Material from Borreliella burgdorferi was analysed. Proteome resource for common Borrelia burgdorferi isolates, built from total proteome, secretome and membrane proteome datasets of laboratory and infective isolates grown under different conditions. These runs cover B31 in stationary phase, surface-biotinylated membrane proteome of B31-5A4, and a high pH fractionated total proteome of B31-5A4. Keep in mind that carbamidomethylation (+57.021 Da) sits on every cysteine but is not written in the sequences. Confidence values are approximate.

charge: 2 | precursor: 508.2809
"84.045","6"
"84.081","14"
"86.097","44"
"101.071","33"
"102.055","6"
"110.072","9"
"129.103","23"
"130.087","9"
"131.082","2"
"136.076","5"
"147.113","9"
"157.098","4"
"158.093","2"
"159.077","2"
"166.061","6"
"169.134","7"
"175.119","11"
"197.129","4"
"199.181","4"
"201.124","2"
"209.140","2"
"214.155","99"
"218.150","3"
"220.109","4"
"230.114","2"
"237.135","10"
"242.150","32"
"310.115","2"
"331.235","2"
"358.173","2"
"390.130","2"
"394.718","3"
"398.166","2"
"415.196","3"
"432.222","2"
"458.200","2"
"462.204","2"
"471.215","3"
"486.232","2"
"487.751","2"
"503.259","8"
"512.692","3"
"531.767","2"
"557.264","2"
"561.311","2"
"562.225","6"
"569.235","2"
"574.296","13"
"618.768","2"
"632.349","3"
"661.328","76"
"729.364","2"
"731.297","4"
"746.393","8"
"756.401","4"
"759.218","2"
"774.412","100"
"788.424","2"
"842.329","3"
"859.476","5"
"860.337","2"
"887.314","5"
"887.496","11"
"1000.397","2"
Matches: unassigned